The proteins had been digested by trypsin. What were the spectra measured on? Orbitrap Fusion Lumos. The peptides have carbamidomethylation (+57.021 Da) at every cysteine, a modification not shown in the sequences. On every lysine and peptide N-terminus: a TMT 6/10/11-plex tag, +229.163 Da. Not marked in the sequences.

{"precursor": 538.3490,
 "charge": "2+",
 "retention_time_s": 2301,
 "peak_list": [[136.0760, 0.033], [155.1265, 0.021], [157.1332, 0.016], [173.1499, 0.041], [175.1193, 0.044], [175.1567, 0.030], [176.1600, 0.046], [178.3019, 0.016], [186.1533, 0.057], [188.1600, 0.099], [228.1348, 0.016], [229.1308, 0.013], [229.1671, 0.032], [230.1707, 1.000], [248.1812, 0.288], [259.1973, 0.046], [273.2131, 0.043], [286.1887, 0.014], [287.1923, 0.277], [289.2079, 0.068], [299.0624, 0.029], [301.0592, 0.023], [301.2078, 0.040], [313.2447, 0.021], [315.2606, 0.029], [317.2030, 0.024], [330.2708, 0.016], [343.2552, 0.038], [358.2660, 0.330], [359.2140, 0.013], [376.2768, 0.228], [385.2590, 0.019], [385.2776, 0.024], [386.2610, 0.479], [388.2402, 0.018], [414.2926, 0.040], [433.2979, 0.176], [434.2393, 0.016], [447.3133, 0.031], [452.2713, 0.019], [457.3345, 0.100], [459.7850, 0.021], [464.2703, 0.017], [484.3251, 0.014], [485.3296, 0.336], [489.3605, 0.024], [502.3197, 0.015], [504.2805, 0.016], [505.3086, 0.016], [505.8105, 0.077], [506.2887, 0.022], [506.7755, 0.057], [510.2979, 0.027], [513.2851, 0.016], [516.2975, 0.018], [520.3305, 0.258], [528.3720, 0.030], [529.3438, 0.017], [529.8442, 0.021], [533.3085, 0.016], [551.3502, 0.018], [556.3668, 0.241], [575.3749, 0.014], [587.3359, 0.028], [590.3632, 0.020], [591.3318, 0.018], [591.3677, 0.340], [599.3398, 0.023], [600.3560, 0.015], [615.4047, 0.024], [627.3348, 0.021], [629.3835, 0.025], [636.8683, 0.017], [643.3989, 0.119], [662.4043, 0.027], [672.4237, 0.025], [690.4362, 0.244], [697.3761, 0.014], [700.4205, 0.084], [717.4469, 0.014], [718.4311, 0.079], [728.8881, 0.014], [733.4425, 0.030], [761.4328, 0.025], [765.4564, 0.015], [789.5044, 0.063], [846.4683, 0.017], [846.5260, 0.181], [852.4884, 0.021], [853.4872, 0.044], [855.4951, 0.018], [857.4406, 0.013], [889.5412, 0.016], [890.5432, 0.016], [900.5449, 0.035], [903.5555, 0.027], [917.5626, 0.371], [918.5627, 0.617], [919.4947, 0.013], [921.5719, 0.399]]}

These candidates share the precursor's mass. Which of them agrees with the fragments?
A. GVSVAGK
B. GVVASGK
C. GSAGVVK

B = GVVASGK. Matched b and y ions by option: 8 for A, 12 for B and 4 for C.

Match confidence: firm, 99%
Fragment ions: 230.1707 cleaved tag, 386.2610 b2, 591.3677 y4, 485.3296 b3, 358.2660 a2, 287.1923 b1, 520.3305 y3, 690.4362 y5, 556.3668 b4, 376.2768 y1, 433.2979 y2, 643.3989 b5, 457.3345 a3, 700.4205 b6, 789.5044 y6, 259.1973 a1, 528.3720 a4, 672.4237 y5-H2O, 615.4047 a5, 529.8442 p-H2O^2+ isotope, 529.3438 p-H2O^2+, 502.3197 y3-H2O